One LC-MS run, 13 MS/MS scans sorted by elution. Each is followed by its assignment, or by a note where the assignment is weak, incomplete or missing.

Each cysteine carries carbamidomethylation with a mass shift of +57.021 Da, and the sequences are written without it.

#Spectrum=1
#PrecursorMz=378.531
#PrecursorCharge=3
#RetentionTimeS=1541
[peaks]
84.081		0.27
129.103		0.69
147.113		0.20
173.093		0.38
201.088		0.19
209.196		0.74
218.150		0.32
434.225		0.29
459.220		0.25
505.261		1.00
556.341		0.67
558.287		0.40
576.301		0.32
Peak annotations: y1 (147.113); y2 (218.150); y4 (434.225); y5 (505.261); y6 (576.301); b3++ (173.093); b4 (459.220); b5 (558.287); y1-H2O (129.103); internal-EA (201.088); imm. K-NH3 (84.081)
Likeliest peptide: SKENVAASEAK
Confidence in the match: 99%
Modified residues: none
Bond coverage: 7 of 10
Order not fixed by the main ion series: S1-E3, S8-E9

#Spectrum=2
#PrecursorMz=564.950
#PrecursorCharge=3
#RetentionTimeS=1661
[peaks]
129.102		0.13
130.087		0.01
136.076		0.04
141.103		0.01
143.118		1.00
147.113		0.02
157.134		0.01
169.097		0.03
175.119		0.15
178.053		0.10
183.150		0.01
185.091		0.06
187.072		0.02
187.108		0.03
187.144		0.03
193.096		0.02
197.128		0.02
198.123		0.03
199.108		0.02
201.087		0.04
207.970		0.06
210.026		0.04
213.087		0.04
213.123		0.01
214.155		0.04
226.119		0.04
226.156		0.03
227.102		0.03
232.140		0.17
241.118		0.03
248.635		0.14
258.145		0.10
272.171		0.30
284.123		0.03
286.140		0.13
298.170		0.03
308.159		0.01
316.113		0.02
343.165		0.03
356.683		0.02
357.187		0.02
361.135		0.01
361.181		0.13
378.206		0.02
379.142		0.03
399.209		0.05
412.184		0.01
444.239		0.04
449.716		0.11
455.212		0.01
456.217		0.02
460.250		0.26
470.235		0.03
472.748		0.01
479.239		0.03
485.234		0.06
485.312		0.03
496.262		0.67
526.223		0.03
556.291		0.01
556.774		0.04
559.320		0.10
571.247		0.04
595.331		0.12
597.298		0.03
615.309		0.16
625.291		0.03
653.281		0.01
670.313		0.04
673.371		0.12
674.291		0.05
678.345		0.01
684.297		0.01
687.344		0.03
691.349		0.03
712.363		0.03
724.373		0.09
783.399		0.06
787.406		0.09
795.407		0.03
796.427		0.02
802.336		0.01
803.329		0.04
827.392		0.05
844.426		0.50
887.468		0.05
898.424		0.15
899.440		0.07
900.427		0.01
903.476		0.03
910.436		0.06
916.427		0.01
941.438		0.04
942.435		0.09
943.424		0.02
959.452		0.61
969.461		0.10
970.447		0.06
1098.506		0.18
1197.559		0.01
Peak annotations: y1 (175.119); y3 (399.209); y4 (496.262); y4++ (248.635); y5 (595.331); y5++ (298.170); y6 (724.373); y7 (795.407); y8 (910.436); b5 (615.309); b5++ (308.159); b6 (712.363); b6++ (356.683); b7 (783.399); b8 (898.424); b8++ (449.716); b9 (969.461); b9++ (485.234); b10 (1098.506); y4-NH3 (479.239); b2-H2O (197.128); b5-H2O (597.298); a2 (187.144); internal-DPA (284.123); internal-DAE (316.113)
Likeliest peptide: TLREDPADAEVPSHR
Confidence in the match: 99%
Modified residues: none
Bond coverage: 9 of 14
Order not fixed by the main ion series: T1-D5, S13-H14

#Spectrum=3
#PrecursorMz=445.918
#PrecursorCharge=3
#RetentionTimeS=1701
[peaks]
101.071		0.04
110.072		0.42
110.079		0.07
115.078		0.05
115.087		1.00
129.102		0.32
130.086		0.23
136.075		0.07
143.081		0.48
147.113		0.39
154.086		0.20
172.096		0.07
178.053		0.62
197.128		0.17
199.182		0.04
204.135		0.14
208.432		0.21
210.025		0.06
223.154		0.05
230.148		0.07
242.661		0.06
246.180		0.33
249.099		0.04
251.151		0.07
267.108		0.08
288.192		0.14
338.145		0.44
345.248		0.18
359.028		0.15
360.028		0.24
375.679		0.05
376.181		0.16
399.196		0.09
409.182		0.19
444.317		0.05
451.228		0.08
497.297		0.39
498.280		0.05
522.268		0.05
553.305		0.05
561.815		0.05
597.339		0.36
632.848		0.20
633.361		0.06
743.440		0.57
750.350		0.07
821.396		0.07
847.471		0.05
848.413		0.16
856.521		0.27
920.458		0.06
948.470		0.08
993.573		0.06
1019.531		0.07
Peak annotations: y1 (147.113); y2 (246.180); y3 (345.248); y4 (444.317); y7 (743.440); y8 (856.521); y9 (993.573); y9++ (497.297); y10++ (561.815); y11++ (597.339); y12++ (632.848); b2 (143.081); y1-H2O (129.102); y1-NH3 (130.086); y10-NH3++ (553.305); a2 (115.087); internal-HI-CO (223.154); internal-EH-H2O (249.099); internal-HI (251.151); internal-EH (267.108); internal-AEH (338.145); internal-GNQV (399.196); internal-AAEH (409.182); internal-AEHI (451.228); imm. Q (101.071); imm. H (110.072)
Likeliest peptide: AAAEHIGNQVVVK
Confidence in the match: 99%
Modified residues: none
Bond coverage: 10 of 12
Order not fixed by the main ion series: G7-Q9

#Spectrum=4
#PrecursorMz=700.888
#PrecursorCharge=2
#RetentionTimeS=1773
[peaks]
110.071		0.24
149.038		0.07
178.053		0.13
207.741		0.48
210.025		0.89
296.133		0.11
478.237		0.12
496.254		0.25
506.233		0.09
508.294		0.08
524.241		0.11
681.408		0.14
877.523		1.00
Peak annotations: y7 (681.408); y9 (877.523); b5 (524.241); b5-H2O (506.233); a5 (496.254); internal-TGH (296.133); imm. H (110.071)
Likeliest peptide: EVTGHPVPAAVAPR
Confidence in the match: 60%

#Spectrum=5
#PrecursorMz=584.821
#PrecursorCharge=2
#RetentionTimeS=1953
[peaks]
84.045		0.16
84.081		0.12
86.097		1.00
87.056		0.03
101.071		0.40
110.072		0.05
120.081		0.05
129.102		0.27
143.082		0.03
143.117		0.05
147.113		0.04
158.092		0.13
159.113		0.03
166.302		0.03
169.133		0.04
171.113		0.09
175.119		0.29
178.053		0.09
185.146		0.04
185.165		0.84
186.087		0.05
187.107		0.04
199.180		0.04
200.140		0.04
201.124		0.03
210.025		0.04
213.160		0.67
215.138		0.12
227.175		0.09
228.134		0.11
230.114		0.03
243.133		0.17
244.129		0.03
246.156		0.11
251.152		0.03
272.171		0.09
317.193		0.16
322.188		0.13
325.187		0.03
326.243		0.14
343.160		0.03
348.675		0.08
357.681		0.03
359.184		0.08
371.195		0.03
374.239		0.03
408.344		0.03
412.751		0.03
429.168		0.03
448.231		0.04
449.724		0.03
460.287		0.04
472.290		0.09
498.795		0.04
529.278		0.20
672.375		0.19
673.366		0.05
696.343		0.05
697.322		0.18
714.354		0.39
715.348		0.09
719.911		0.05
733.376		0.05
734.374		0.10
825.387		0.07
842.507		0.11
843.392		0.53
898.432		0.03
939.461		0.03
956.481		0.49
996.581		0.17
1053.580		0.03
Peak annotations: y1 (175.119); y2 (246.156); y3 (317.193); y5 (529.278); y7 (714.354); y7++ (357.681); y8 (843.392); y9 (956.481); b2 (213.160); b3 (326.243); y1-NH3 (158.092); y7-H2O (696.343); y7-NH3 (697.322); y7-H2O++ (348.675); y8-H2O (825.387); y9-NH3 (939.461); a2 (185.165); internal-AA (143.082); internal-QG (186.087); internal-LL-CO (199.180); internal-LE-CO (215.138); internal-LL (227.175); internal-LE (243.133); internal-LEQ (371.195); imm. E-H2O (84.045); imm. L/I (86.097); imm. Q (101.071)
Likeliest peptide: VLLEQGPDAAR
Confidence in the match: 99%
Modified residues: none
Bond coverage: 7 of 10
Order not fixed by the main ion series: V1-L2, Q5-G6, P7-D8

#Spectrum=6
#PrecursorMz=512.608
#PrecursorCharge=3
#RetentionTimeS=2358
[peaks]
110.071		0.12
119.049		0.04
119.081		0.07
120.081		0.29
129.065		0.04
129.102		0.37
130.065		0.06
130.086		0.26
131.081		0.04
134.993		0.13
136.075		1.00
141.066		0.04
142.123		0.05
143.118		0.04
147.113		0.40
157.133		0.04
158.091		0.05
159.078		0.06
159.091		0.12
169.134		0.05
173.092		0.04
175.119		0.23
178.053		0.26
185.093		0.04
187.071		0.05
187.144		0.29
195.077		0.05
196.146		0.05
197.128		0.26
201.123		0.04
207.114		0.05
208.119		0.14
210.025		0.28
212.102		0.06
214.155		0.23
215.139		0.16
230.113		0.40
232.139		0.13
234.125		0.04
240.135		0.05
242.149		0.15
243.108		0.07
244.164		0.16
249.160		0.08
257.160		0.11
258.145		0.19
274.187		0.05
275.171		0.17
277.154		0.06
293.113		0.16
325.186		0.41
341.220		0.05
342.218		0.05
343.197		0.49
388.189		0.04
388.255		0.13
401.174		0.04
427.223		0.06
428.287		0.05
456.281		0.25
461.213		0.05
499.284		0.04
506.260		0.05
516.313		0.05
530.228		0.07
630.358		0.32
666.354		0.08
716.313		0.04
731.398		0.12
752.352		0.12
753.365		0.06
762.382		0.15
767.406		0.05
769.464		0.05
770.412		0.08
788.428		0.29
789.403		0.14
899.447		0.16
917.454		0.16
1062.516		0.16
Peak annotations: y1 (147.113); y2 (275.171); y3 (388.255); y4 (516.313); y5 (630.358); y6 (731.398); y7 (788.428); b2 (215.139); b3 (343.197); b4 (456.281); y1-H2O (129.102); y1-NH3 (130.086); y2-H2O (257.160); y2-NH3 (258.145); y4-NH3 (499.284); y7-H2O (770.412); y9-H2O (1062.516); b2-H2O (197.128); b3-H2O (325.186); a2 (187.144); a4 (428.287); internal-GT-CO (131.081); internal-GT-H2O (141.066); internal-GT (159.078); internal-EG (187.071); internal-TQ-H2O (212.102); internal-QI-CO (214.155); internal-TQ (230.113); internal-QI (242.149); internal-NQ (243.108); internal-IY-CO (249.160); internal-IY (277.154); internal-YE (293.113); internal-TQIY (506.260); imm. Y (136.075)
Likeliest peptide: ITQIYEGTNQIQK
Confidence in the match: 99%
Modified residues: none
Bond coverage: 10 of 12
Order not fixed by the main ion series: I1-T2, Y5-E6

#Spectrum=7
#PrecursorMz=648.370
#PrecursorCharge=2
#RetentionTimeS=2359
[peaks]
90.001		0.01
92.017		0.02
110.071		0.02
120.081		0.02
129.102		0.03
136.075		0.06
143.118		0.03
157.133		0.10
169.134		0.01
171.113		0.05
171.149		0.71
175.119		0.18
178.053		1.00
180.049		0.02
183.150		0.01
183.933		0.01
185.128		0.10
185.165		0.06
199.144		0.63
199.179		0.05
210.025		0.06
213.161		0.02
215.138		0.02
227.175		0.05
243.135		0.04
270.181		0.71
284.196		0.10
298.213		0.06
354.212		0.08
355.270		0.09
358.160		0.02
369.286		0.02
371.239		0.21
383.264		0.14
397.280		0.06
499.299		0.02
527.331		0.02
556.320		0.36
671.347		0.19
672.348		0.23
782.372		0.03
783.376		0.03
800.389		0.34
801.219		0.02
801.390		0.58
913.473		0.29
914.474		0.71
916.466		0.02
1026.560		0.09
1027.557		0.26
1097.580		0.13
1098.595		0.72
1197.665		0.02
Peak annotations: y1 (175.119); y3 (371.239); y4 (499.299); y5 (556.320); y6 (671.347); y7 (800.389); y8 (913.473); y9 (1026.560); b2 (199.144); b3 (270.181); b4 (383.264); y3-NH3 (354.212); y7-H2O (782.372); a2 (171.149); a4 (355.270); internal-VA-CO (143.118); internal-AL-CO (157.133); internal-VA (171.113); internal-AL (185.128); internal-LL-CO (199.179); internal-LE-CO (215.138); internal-LL (227.175); internal-LE (243.135); internal-VAL (284.196); internal-ALL (298.213); internal-LED (358.160); internal-VALL (397.280)
Likeliest peptide: VVALLEDGQPVR
Confidence in the match: 99%
Modified residues: none
Bond coverage: 9 of 11
Order not fixed by the main ion series: P10-V11

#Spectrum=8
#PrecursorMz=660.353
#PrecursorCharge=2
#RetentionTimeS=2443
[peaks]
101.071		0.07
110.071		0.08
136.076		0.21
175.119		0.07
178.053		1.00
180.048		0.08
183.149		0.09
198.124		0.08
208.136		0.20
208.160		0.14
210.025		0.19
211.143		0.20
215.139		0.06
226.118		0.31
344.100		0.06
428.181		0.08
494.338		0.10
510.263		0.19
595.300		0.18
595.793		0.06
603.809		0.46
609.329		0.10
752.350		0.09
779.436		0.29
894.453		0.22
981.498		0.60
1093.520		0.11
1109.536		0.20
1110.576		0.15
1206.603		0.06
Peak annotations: y1 (175.119); y4 (510.263); y5 (609.329); y7 (779.436); y8 (894.453); y9 (981.498); y10 (1109.536); y11 (1206.603); y11++ (603.809); b2 (211.143); y11-NH3++ (595.300); a2 (183.149); internal-PQ-CO (198.124); internal-PQ (226.118); imm. Q (101.071)
Likeliest peptide: LPQSDGLVFTSR
Confidence in the match: 99%
Modified residues: none
Bond coverage: 8 of 11
Order not fixed by the main ion series: G6-L7, F9-S11

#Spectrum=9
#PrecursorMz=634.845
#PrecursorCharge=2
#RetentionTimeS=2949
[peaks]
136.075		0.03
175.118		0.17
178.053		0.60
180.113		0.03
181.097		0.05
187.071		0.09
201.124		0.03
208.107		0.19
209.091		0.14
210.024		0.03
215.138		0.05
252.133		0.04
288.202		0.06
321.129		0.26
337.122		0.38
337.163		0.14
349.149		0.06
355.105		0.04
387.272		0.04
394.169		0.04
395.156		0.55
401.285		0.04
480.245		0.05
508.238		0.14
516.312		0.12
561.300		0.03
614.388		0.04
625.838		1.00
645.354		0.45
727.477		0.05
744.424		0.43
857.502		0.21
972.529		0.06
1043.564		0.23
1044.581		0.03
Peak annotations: y1 (175.118); y2 (288.202); y3 (387.272); y4 (516.312); y5 (645.354); y6 (744.424); y7 (857.502); y8 (972.529); y9 (1043.564); b2-H2O (208.107); b2-NH3 (209.091); b4-H2O (394.169); b4-NH3 (395.156); b5-NH3 (508.238); precursor-H2O++ (625.838); internal-AD (187.071)
Likeliest peptide: QPADLVEEVLR
Confidence in the match: 99%
Modified residues: none
Bond coverage: 9 of 10
Order not fixed by the main ion series: Q1-P2

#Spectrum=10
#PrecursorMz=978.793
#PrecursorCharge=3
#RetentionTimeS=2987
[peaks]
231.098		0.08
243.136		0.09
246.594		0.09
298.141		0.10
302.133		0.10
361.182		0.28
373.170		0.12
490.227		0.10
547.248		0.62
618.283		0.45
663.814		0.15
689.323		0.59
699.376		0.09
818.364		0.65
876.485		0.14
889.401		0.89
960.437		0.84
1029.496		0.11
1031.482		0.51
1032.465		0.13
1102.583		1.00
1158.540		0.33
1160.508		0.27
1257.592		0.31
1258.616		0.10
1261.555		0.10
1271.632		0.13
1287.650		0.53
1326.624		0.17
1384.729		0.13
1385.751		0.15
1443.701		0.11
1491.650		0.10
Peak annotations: y3 (361.182); y4 (490.227); y5 (547.248); y6 (618.283); y7 (689.323); y8 (818.364); y9 (889.401); y10 (960.437); y11 (1031.482); y12 (1160.508); y13 (1261.555); y15 (1491.650); b9 (1029.496); b10 (1158.540); b11 (1257.592); b13 (1443.701); b12-H2O (1326.624); b12-H2O++ (663.814); internal-ET (231.098); internal-TEA (302.133); internal-TEAA (373.170)
Likeliest peptide: GIRPLFDDDEVSVETTEAAAEAAGEGER
Confidence in the match: 99%
Modified residues: none
Bond coverage: 15 of 27
Order not fixed by the main ion series: G1-D9, S12-V13, E14-T15, G26-R28

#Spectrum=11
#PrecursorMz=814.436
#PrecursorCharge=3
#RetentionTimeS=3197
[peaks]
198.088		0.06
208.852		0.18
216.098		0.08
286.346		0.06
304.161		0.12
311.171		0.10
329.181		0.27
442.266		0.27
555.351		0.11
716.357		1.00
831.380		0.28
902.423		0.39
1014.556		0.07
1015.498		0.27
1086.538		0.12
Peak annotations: y2 (304.161); y6 (716.357); y7 (831.380); y8 (902.423); y9 (1015.498); y10 (1086.538); b2 (216.098); b3 (329.181); b4 (442.266); b5 (555.351); b2-H2O (198.088); b3-H2O (311.171)
Likeliest peptide: NTILILTSNLGSQAIADPSLDER
Confidence in the match: 90%
Modified residues: none
Bond coverage: 10 of 22
Order not fixed by the main ion series: N1-T2, L6-Q13, P18-D21, E22-R23

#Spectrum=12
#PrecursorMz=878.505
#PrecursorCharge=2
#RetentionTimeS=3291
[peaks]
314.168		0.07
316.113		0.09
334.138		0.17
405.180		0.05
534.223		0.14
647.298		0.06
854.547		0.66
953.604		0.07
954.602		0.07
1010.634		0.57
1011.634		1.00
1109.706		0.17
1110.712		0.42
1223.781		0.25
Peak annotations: y8 (854.547); y9 (953.604); y10 (1010.634); y11 (1109.706); b3 (334.138); b4 (405.180); b5 (534.223); b6 (647.298); internal-DAE (316.113); y9 isotope (954.602)
Likeliest peptide: FADAELVGVPTILVVGR
Confidence in the match: 90%
Modified residues: none
Bond coverage: 7 of 16
Order not fixed by the main ion series: F1-D3, P10-R17

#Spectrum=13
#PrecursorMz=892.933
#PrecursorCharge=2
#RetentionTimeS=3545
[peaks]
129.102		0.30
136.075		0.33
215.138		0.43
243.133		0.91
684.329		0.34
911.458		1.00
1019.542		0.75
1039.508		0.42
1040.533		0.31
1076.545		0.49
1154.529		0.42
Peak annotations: y6 (684.329); y9 (911.458); y11 (1039.508); y12 (1154.529); b2 (243.133); y1-H2O (129.102); a2 (215.138)
Likeliest peptide: IETTWDGAGGIGGFFEK
Confidence in the match: 90%
Modified residues: none
Bond coverage: 5 of 16
Order not fixed by the main ion series: I1-E2, T3-W5, G7-A8, G9-I11, G12-K17

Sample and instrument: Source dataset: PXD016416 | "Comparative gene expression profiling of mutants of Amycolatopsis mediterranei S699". Sampled organism(s): Amycolatopsis mediterranei S699. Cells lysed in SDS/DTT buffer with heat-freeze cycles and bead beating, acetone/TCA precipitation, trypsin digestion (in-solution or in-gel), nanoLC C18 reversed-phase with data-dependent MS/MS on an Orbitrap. The protease here was trypsin. The instrument in this experiment was Q Exactive.